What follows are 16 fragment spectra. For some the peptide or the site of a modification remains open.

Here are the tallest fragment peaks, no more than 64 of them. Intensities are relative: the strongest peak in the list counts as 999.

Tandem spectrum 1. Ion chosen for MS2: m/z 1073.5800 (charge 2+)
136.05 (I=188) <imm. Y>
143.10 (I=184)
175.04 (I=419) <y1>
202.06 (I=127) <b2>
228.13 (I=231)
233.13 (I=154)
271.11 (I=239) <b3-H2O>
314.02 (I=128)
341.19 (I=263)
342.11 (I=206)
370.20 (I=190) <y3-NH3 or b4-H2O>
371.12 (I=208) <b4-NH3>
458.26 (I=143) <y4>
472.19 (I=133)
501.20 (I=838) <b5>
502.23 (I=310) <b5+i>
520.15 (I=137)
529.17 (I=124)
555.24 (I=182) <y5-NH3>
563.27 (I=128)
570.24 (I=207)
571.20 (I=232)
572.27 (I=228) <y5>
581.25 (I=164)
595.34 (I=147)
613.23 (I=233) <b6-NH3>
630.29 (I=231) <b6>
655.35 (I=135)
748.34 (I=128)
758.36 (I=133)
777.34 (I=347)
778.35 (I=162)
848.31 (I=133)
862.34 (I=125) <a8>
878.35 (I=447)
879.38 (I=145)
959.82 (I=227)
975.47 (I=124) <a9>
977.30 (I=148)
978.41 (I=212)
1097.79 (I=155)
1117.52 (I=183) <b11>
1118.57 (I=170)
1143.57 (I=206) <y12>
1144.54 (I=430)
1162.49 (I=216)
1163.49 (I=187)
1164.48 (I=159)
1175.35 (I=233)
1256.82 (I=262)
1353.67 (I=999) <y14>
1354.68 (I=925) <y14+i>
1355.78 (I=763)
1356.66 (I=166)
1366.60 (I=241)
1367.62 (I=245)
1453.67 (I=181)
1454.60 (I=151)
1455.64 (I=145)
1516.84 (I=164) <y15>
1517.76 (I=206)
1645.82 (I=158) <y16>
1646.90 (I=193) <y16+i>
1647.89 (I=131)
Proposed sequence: SNSVIEYPIGGSSAIVNALVR
Confidence: very strong

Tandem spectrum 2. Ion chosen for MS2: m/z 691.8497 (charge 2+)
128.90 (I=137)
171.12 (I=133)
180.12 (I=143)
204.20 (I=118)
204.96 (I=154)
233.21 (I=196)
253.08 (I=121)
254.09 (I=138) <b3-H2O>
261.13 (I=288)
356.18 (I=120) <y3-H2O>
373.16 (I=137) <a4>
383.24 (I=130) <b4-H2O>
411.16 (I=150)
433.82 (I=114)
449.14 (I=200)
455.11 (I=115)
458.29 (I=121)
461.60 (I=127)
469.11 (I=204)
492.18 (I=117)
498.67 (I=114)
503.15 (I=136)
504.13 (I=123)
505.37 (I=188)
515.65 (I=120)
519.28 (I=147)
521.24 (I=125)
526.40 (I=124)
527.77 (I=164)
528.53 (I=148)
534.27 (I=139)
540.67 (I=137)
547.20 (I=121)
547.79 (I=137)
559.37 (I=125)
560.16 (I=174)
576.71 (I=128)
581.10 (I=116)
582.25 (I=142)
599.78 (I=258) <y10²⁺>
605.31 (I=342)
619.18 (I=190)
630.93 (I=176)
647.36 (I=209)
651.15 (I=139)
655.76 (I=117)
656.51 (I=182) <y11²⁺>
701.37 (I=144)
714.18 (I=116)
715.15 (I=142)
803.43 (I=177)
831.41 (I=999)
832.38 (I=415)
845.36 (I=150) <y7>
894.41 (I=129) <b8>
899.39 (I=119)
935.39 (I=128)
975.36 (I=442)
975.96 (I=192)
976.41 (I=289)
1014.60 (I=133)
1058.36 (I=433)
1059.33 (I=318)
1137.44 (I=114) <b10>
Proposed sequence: ALSEHDLQDQVK
Confidence: strong

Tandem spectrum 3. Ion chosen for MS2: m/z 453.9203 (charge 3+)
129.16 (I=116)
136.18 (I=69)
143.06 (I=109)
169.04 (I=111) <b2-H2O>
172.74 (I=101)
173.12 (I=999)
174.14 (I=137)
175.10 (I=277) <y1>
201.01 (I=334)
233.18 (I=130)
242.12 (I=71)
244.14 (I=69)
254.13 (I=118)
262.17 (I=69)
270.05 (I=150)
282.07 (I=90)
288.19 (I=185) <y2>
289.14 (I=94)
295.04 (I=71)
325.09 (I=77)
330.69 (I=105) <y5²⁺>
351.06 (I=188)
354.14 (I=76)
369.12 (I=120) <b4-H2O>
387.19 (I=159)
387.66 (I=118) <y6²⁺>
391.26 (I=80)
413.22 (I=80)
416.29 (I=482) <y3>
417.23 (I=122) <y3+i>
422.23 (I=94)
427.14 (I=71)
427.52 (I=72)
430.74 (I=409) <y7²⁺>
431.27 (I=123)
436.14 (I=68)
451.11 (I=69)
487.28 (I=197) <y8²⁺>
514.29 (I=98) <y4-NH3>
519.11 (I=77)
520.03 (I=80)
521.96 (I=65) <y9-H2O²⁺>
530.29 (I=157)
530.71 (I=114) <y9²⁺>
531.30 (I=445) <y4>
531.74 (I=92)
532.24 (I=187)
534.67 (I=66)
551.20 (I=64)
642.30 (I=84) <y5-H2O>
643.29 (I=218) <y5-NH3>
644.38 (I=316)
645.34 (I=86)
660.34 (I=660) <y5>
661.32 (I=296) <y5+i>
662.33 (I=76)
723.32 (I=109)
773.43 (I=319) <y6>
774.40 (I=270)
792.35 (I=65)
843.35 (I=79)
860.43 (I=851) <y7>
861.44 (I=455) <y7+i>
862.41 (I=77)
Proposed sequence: EGLSLSLEDKLR
Confidence: very strong

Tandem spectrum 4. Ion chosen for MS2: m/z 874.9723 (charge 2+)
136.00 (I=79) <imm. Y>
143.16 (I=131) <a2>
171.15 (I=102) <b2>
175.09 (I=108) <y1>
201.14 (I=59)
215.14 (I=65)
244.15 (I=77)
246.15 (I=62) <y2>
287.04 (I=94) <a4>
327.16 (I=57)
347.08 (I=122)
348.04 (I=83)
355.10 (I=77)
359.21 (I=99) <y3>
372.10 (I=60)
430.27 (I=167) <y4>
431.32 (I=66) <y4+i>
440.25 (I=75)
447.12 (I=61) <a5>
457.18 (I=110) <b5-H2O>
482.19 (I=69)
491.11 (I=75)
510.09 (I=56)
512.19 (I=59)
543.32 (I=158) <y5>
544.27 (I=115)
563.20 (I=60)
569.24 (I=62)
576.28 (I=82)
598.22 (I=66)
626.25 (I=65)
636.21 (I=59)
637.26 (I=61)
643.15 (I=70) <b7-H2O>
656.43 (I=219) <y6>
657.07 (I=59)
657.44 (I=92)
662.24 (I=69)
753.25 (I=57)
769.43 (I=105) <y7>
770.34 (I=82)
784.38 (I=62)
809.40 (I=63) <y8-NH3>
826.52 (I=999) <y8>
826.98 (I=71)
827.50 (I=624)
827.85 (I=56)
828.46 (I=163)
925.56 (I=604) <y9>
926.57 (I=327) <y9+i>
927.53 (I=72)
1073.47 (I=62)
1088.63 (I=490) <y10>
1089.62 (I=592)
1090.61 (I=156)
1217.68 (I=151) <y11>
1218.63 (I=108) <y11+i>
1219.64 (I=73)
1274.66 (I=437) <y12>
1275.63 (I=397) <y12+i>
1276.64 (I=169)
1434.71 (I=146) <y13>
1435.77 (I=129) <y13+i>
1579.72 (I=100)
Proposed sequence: GIGSC(cam)GEYVGLLLALAR
Confidence: very strong

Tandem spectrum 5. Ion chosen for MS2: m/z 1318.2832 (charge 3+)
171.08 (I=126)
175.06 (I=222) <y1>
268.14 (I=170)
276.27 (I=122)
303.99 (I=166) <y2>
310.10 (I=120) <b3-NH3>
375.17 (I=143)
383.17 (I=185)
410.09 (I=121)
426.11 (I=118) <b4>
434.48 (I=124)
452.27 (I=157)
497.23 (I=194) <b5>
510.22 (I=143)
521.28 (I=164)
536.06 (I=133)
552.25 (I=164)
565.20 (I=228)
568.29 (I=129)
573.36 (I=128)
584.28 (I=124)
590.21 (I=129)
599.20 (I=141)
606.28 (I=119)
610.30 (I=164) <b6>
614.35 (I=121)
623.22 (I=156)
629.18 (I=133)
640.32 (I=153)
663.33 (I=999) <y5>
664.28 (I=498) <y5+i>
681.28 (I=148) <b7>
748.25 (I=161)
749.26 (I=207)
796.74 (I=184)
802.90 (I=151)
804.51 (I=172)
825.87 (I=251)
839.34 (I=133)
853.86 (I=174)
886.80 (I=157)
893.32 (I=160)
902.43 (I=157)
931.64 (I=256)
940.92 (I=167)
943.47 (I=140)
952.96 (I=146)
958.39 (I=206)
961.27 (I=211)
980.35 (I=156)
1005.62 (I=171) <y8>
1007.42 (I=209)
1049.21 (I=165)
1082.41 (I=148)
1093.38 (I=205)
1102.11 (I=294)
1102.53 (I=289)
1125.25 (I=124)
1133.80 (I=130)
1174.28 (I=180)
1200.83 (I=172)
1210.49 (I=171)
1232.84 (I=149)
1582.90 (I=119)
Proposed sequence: NDPVALAC(cam)LDYGYSVIPGQSGKDENGNLLNDPFDER
Confidence: strong

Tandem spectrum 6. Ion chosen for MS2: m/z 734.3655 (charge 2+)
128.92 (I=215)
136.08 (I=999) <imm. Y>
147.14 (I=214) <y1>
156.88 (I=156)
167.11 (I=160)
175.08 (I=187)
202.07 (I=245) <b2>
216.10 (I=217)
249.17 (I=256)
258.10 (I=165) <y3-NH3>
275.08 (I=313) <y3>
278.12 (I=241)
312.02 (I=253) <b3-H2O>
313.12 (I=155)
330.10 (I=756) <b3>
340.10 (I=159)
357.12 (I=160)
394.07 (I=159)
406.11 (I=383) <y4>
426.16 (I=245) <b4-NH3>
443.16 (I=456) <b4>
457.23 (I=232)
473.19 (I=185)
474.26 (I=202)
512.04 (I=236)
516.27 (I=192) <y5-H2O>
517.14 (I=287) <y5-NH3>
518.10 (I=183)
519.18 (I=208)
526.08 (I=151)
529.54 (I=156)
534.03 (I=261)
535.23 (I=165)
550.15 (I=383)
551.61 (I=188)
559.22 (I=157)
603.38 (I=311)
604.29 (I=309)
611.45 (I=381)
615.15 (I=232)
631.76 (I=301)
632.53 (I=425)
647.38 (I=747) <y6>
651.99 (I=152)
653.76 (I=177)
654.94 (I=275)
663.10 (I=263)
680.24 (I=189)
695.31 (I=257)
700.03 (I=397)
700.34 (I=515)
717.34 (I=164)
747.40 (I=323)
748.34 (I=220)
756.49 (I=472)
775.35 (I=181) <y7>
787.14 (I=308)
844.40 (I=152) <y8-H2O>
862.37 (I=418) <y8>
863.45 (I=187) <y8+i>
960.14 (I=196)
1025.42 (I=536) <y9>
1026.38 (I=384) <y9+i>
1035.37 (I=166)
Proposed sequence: NSQLYSQIQMGAK
Confidence: very strong

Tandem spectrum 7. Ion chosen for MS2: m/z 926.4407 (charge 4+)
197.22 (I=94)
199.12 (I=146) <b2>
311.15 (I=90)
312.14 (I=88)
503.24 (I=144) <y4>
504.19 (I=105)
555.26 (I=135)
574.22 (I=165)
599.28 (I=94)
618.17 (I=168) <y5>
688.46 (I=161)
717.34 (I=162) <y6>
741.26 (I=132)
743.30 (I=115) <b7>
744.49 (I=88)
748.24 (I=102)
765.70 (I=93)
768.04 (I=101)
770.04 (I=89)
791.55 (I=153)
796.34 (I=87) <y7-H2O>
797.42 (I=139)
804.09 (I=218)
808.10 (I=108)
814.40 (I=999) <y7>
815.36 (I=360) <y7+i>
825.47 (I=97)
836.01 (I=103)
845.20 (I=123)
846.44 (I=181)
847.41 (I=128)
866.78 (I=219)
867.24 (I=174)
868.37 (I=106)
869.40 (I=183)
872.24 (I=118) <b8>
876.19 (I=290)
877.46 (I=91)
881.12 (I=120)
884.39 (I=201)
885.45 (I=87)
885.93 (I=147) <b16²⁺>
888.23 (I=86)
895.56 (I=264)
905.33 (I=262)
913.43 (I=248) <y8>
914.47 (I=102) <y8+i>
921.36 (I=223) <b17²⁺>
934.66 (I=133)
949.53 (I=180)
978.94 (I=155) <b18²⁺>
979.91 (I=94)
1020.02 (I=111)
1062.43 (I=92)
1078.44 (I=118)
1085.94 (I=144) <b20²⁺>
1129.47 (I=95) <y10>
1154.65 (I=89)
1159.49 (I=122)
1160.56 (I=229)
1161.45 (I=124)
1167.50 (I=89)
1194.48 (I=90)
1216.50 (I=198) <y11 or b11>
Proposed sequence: TPTQTDVESEKSPEIQADVDSQTSSEVPVDENLK
Confidence: strong

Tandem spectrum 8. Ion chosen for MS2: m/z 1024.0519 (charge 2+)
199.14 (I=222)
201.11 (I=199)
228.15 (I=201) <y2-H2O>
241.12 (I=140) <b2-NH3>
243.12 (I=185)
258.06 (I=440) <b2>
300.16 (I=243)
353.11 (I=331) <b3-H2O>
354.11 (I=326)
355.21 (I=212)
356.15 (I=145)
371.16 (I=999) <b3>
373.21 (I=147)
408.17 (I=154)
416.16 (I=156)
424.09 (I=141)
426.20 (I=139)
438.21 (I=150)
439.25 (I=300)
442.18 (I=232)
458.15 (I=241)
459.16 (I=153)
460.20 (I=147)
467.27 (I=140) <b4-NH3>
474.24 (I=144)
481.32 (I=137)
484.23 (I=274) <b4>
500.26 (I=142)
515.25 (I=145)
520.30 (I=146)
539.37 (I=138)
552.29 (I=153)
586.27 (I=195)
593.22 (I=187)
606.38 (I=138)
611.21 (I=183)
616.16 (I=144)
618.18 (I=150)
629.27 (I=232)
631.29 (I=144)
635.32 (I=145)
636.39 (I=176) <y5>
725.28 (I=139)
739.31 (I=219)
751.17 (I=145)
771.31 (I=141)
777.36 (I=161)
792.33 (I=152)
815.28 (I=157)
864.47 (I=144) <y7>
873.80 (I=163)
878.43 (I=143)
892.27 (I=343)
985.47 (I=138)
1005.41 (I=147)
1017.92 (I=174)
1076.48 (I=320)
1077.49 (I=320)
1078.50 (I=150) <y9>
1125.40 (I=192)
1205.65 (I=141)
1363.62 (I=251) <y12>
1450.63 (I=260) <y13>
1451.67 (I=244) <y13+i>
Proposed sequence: QELIISPSTDVEVYNIVK
Confidence: strong

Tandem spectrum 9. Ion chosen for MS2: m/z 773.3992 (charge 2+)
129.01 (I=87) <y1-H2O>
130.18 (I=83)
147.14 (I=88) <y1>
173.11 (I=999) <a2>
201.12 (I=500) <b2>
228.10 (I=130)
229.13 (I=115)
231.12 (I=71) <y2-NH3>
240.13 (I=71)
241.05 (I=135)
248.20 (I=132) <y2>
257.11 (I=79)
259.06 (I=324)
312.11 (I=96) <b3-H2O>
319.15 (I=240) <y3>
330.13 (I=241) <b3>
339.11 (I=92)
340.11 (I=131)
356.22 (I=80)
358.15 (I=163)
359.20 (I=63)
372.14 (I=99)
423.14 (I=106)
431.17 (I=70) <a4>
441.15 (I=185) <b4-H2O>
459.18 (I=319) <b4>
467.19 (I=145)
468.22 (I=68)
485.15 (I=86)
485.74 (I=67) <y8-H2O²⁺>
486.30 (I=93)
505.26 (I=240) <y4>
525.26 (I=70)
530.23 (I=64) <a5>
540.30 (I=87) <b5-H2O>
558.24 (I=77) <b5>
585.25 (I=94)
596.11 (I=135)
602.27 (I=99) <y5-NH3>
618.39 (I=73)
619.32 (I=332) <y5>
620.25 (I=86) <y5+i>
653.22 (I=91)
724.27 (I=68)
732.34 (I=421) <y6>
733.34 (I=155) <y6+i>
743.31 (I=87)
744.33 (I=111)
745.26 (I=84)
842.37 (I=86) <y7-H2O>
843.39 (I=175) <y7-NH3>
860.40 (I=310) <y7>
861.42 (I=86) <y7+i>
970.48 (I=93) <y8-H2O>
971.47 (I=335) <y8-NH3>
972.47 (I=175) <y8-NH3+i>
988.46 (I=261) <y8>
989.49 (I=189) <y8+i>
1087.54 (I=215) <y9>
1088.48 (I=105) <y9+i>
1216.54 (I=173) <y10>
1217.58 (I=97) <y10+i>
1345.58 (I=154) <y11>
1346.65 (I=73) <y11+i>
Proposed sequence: TVEEVQQLNWATK
Confidence: very strong

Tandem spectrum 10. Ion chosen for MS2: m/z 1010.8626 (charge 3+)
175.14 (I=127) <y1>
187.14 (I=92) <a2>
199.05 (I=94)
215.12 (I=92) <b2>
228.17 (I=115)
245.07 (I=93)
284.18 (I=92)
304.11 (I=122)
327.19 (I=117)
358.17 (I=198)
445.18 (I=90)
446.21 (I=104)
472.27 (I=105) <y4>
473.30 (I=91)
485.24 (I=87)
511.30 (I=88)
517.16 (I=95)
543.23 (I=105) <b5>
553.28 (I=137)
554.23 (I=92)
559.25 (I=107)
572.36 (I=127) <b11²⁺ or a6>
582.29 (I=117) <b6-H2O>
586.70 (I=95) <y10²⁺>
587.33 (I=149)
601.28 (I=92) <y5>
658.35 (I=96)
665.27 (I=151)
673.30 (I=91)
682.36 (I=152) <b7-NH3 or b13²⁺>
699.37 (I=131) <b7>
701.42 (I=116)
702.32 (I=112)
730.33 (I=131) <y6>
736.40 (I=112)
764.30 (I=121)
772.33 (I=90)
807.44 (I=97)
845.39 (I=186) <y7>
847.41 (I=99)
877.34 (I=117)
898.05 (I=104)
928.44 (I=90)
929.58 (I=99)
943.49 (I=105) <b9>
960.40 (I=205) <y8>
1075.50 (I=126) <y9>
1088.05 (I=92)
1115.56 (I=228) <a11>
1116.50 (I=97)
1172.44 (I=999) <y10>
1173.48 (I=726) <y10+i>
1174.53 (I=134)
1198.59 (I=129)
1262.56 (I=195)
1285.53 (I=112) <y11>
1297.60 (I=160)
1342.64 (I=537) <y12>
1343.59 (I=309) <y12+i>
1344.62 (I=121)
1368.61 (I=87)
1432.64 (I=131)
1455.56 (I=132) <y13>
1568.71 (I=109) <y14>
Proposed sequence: TIVQTGVPM(ox)ISYGVIIGLPDDDEEALLR
Confidence: very strong

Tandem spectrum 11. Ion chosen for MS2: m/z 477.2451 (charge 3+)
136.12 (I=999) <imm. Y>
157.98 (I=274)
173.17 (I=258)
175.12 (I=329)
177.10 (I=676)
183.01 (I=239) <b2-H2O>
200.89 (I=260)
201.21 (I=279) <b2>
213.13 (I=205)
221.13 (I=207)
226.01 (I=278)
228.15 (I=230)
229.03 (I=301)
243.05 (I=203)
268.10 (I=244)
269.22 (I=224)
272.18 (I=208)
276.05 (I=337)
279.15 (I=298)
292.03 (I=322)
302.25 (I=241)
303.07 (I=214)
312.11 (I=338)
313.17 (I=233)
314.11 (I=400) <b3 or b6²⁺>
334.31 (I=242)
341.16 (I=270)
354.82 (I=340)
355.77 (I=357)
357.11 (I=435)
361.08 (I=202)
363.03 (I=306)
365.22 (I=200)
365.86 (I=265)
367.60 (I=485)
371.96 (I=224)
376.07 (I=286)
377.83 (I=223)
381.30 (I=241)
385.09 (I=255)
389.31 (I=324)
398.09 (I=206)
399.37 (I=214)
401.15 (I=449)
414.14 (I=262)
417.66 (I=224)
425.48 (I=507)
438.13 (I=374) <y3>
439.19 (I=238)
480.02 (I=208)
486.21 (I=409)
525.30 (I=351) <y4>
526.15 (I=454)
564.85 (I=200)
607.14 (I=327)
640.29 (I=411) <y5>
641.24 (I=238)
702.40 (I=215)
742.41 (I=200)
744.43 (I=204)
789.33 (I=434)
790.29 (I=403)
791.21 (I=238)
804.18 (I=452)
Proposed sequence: ISLEAIYDSYQK
Confidence: strong

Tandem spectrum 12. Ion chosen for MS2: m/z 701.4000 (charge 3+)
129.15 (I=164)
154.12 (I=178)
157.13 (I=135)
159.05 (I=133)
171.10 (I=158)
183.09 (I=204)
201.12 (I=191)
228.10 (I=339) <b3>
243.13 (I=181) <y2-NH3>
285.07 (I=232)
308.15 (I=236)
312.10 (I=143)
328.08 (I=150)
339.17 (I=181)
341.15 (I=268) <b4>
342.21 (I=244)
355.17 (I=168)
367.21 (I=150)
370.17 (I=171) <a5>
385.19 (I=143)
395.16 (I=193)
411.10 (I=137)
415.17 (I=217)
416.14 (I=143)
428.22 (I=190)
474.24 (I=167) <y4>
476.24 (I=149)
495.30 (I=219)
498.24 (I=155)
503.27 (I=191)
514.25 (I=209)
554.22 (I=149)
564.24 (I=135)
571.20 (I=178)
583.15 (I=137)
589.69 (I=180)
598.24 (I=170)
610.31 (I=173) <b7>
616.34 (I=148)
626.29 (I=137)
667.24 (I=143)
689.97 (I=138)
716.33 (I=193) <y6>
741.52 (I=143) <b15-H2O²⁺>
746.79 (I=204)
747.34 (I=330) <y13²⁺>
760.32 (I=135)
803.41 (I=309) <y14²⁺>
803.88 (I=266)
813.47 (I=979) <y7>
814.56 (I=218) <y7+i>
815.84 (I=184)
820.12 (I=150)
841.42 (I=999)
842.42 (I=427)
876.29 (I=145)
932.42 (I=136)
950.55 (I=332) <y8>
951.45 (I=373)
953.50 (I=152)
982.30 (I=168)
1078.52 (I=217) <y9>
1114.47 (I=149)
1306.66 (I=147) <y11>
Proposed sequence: GGILGVIDADLQHPLETLLK
Confidence: very strong

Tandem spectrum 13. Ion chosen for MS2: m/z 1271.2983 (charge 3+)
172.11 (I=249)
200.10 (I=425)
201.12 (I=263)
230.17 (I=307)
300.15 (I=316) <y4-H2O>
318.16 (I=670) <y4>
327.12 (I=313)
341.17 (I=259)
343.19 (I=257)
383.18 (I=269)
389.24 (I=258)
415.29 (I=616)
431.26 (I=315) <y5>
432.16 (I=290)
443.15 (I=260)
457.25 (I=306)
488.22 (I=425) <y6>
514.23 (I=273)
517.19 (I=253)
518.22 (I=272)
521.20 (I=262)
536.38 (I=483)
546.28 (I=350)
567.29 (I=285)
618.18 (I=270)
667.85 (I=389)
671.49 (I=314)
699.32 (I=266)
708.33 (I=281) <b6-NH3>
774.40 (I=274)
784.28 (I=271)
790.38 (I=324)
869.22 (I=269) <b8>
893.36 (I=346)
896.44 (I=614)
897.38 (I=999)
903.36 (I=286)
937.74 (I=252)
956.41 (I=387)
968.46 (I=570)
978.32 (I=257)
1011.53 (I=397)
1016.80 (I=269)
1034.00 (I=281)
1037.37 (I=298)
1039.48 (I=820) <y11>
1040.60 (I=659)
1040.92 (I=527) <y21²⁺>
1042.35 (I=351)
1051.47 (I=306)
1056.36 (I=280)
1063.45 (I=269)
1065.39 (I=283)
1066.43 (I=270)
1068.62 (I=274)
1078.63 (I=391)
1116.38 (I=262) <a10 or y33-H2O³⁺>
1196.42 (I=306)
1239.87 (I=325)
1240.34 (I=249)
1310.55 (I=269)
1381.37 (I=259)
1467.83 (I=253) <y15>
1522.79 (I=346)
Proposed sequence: FTQANYGSDC(cam)SETSLANLSQAVATQKPDLIIGIGGGK
Confidence: strong

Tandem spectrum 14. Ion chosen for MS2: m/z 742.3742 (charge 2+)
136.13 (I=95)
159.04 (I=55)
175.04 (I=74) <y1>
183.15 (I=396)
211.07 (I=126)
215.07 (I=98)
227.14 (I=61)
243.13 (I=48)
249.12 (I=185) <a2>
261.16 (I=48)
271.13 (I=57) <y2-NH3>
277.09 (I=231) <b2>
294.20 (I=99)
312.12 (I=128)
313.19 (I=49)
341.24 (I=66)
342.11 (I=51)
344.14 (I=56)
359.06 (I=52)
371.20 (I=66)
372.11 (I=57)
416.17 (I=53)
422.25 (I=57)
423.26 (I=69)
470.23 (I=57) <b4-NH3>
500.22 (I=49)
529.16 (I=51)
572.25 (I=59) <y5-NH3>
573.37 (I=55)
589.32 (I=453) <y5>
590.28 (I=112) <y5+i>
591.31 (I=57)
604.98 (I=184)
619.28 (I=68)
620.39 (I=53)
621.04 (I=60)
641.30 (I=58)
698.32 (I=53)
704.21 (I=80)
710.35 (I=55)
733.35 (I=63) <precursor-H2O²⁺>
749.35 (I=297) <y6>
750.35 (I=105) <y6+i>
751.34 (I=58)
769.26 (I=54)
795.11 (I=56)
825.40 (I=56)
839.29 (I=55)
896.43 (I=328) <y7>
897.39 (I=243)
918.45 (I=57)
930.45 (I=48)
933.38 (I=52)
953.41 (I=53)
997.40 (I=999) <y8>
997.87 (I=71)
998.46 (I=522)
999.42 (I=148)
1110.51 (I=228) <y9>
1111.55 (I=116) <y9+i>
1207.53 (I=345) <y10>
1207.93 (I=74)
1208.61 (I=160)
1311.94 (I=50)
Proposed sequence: FEPITFC(cam)PGFLR
Confidence: very strong

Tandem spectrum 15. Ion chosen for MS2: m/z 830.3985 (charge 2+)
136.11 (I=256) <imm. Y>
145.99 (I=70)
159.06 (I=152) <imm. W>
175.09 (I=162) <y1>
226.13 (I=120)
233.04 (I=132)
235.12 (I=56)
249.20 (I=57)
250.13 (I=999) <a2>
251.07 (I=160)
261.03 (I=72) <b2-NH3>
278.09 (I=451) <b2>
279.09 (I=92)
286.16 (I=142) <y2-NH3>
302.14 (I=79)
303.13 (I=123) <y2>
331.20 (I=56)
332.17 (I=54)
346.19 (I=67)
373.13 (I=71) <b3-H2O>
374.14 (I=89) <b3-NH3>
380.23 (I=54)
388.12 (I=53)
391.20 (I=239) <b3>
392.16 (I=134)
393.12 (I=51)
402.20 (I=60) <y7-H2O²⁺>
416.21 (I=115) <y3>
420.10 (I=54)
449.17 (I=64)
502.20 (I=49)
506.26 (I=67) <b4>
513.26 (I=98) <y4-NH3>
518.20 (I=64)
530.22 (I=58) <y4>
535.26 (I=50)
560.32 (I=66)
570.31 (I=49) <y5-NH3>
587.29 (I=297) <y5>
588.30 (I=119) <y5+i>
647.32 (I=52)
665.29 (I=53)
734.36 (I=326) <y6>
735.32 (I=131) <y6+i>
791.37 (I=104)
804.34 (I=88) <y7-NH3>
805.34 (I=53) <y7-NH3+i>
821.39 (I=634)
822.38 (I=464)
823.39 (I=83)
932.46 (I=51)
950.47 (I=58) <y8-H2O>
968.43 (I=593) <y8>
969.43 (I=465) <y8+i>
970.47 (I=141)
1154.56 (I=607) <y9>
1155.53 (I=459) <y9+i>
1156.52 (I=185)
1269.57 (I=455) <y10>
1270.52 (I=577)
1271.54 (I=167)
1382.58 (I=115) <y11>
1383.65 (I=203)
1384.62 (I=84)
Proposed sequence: NYIDWFSFGNIQR
Confidence: very strong

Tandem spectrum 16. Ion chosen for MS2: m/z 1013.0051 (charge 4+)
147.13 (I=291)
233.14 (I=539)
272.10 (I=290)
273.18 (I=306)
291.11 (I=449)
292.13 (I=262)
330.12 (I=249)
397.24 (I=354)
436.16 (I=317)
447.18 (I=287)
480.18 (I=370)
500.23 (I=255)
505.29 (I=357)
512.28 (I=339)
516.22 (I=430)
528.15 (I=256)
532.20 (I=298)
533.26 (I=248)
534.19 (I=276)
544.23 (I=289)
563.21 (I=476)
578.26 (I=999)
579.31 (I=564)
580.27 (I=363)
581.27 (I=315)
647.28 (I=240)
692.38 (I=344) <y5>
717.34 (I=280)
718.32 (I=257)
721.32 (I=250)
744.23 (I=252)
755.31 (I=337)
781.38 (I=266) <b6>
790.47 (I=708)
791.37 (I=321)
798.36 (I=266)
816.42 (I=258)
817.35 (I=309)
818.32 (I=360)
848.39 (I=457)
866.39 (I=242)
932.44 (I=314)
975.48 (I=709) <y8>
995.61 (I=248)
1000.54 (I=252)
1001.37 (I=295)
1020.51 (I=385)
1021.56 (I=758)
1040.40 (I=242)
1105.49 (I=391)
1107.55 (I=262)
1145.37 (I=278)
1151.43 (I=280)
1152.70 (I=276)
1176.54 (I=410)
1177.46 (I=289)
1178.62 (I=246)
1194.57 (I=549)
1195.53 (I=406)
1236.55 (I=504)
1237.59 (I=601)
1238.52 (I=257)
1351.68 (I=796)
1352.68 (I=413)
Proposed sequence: QVEFYNPAFDVTPAELITGIMTEHGTVLPGELEQFR
Confidence: weak

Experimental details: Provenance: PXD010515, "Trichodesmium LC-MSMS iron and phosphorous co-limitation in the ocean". The analysed material came from Trichodesmium erythraeum IMS101. Digestion was done with trypsin. Mass spectrometer used: Orbitrap Fusion. Expect fragment mass errors of up to 0.5 m/z.